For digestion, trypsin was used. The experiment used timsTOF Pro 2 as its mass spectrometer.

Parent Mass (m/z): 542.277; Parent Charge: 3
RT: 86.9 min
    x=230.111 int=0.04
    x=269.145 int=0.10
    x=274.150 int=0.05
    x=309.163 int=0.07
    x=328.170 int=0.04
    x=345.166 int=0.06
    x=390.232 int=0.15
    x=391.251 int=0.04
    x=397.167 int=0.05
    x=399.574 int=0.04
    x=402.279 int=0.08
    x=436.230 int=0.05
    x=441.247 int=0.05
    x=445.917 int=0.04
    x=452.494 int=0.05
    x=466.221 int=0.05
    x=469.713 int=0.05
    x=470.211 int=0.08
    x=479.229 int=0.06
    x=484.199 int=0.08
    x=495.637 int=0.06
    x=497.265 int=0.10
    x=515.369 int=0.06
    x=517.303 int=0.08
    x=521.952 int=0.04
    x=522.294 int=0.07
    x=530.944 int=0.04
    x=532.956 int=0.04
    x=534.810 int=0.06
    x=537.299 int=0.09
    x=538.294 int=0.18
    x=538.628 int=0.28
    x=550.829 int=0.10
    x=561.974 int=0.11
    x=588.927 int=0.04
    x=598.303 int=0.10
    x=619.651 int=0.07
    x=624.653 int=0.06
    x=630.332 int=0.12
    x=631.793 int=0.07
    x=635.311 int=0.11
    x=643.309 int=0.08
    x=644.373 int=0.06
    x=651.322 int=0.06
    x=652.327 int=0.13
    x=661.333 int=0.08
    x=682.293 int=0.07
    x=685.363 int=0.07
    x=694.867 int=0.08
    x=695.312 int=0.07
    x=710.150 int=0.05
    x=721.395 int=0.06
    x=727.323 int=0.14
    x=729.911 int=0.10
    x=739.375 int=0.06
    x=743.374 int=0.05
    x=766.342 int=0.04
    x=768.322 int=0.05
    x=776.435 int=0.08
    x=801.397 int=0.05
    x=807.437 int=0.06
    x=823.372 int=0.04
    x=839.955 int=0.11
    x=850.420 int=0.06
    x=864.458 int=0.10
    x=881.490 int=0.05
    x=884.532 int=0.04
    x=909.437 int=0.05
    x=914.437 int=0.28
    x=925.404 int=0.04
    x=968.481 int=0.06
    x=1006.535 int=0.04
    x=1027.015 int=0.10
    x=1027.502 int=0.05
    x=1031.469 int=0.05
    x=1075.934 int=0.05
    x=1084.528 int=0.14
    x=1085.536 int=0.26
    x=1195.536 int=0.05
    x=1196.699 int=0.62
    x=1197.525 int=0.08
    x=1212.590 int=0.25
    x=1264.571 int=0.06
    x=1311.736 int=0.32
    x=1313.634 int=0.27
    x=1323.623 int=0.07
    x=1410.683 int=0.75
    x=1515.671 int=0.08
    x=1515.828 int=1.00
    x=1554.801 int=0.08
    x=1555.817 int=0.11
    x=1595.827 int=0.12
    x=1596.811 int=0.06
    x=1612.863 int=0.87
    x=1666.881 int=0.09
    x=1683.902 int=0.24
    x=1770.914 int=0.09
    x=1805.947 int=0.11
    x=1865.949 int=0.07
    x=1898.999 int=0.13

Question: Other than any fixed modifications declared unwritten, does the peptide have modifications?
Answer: The answer is no.

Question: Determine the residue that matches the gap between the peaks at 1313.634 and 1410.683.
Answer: The match is proline (P): gap 97.049, residue mass 97.053.

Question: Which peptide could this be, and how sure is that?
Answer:
- TLPTQGIDDFFKDK: confident

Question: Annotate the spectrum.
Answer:
390.232: y(3)
537.299: y(4)
914.437: y(7)
1027.502: y(8)
1084.528: y(9)
1212.590: y(10)
1313.634: y(11)
1410.683: y(12)

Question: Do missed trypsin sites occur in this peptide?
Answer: Uncut after K12; total 1.